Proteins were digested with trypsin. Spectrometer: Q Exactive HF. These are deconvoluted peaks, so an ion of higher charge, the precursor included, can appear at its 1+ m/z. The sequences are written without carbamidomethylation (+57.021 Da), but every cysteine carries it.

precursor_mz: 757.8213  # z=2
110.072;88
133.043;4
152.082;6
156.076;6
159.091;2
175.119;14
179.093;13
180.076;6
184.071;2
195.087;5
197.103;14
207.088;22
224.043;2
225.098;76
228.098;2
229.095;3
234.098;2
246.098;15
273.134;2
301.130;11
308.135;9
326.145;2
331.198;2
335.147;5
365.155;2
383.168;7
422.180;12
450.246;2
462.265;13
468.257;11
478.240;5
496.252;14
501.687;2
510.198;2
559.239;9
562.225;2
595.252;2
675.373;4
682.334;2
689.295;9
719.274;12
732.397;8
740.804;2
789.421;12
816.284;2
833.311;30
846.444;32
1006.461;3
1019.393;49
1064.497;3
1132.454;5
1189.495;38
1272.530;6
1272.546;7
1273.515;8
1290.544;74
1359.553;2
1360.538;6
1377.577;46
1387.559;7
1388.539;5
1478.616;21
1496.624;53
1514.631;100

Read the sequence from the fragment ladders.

The precursor ion (m/z 757.8213, charge 2+) has a neutral mass of 1513.628 Da.

y ladder, starting at 19.018 for water plus a proton, read from the C-terminus:
y1 175.119: +156.101 = R
y2 335.147: +160.028 = C(+57.02)
y3 422.180: +87.033 = S
y4 559.239: +137.059 = H
y5 719.274: +160.035 = C(+57.02)
y6 833.311: +114.037 = N
y7 1019.393: +186.082 = W
y9 1189.495: +170.102 = a gap that may be A + V, or G + L/I (this step gives no order)
y10 1290.544: +101.049 = T
y11 1377.577: +87.033 = S
How far from the last y ion to MH+? 137.06 = H

We read the b series from the N-terminus, starting from a proton (1.007):
b2 225.098: +224.091 = a gap that may be H + S (this step gives no order)
b3 326.145: +101.047 = T
b4 383.168: +57.023 = G
b5 496.252: +113.084 = L/I
b6 682.334: +186.082 = W

The matching peptide is HSTGIWNCHSCR; 1513.630 Da is its calculated mass. The steps do not tell L from I, so the letters chosen there are not shown by the ladders.

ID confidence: very strong, 99%
Peak identities: 110.072 (immonium H), 133.043 (immonium C(cam)), 159.091 (immonium W), 175.119 (y1), 197.103 (a2), 207.088 (b2-H2O), 225.098 (b2), 273.134 (int WN-CO), 301.130 (int WN), 308.135 (b3-H2O), 326.145 (b3), 335.147 (y2), 365.155 (b4-H2O), 383.168 (b4), 422.180 (y3), 468.257 (a5), 478.240 (b5-H2O), 496.252 (b5), 501.687 (y7-NH3++), 510.198 (y7++), 559.239 (y4), 595.252 (y9++), 682.334 (b6), 689.295 (y11++), 719.274 (y5), 816.284 (y6-NH3), 833.311 (y6), 1019.393 (y7), 1189.495 (y9), 1272.530 (y10-H2O), 1273.515 (y10-NH3), 1290.544 (y10), 1359.553 (y11-H2O), 1360.538 (y11-NH3), 1377.577 (y11), 1514.631 (precursor)